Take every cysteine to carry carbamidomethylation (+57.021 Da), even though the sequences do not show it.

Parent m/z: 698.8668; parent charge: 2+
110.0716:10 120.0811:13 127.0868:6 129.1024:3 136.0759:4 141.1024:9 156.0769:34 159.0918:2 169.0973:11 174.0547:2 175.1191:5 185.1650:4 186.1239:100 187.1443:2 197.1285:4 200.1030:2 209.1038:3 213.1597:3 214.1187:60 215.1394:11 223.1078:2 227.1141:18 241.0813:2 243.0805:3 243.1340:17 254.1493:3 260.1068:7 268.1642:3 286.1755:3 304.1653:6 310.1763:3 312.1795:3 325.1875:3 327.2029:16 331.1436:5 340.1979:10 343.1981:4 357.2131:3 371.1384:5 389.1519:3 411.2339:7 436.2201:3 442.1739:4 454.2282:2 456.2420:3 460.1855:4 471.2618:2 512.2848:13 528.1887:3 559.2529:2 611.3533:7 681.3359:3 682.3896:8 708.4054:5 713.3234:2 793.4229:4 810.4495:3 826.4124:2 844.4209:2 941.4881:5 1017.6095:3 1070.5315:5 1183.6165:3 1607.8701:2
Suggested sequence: NVIEMQAVTALAH
Est. probability: 99%
Also possible: n/a
Calculated monoisotopic mass: 1395.7180 Da
Precursor error: +0.7 ppm
Bond coverage: 11 of 12
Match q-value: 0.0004
Measured neutral mass: 1395.719 Da
Cleavage: one end was not made by the enzyme
Fragment assignments: 156.0769 (y1 +H), 227.1141 (y2 +A), 340.1979 (y3 +L), 411.2339 (y4 +A), 512.2848 (y5 +T), 611.3533 (y6 +V), 682.3896 (y7 +A), 810.4495 (y8 +Q), 941.4881 (y9 +M), 1070.5315 (y10 +E), 1183.6165 (y11 +I), 214.1187 (b2 +NV), 327.2029 (b3 +I), 456.2420 (b4 +E), 209.1038 (y2-H2O), 793.4229 (y8-NH3), 310.1763 (b3-NH3), 186.1239 (a2), 185.1650 (VI-CO internal), 200.1030 (QA internal), 213.1597 (VI internal), 215.1394 (IE-CO internal), 243.1340 (IE internal), 260.1068 (MQ internal), 268.1642 (TAL-H2O internal), 286.1755 (TAL internal), 331.1436 (MQA internal), 343.1981 (AVTA internal), 357.2131 (TALA internal), 371.1384 (EMQ-H2O internal), 389.1519 (EMQ internal), 460.1855 (EMQA internal), 110.0716 (imm. H)

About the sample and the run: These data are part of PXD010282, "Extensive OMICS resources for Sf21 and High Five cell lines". The study's record names Spodoptera frugiperda and Trichoplusia ni. Recorded for this sample: strain: Sf21; material: cells; extract: tryptic peptides, high pH reversed-phase prefractionated; method: MaxQuant Andromeda peak list, HCD FTMS. Cleaved with trypsin. Fragment m/z values are singly charged equivalents where a charge could be assigned, and as recorded otherwise.